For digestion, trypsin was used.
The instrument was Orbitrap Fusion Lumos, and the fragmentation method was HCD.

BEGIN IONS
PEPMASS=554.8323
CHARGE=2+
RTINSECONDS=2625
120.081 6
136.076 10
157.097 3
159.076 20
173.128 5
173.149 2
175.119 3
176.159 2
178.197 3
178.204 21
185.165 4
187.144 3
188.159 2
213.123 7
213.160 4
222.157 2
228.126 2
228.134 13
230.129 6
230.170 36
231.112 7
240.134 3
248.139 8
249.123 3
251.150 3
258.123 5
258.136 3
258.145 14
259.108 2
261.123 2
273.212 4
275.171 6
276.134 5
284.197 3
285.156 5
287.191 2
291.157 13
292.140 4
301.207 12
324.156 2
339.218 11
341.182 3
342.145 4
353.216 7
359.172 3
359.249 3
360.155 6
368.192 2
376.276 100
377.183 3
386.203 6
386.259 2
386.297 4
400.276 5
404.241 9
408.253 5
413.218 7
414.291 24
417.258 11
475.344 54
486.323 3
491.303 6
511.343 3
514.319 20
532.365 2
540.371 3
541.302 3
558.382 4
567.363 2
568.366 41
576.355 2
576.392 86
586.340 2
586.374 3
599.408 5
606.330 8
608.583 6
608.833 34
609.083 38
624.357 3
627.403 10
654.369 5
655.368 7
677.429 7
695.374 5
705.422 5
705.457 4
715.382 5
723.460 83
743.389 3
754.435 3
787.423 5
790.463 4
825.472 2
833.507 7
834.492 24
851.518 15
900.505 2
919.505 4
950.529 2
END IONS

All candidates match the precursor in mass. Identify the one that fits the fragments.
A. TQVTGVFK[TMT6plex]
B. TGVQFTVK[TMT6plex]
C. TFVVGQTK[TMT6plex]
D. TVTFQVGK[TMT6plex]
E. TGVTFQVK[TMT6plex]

Best fit: B

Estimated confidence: 99%
Labelled peaks: 120.08 (Imm-F), 157.10 (GV internal), 159.08 (b2+), 228.13 (VQ internal), 230.17 (cleaved tag), 231.11 (FT-H2O internal), 240.13 (b3-H2O+), 248.14 (QF-CO internal), 249.12 (FT internal), 258.15 (b3+), 276.13 (QF internal), 285.16 (GVQ internal), 359.17 (QFT-H2O internal), 359.25 (y1-NH3+), 368.19 (b4-H2O+), 376.28 (y1+), 377.18 (QFT internal), 386.20 (b4+), 417.26 (y5-H2O++), 475.34 (y2+), 558.38 (y3-H2O+), 576.39 (y3+), 705.46 (y4-H2O+), 715.38 (b7-H2O+), 723.46 (y4+), 833.51 (y5-H2O+), 834.49 (y5-NH3+), 851.52 (y5+)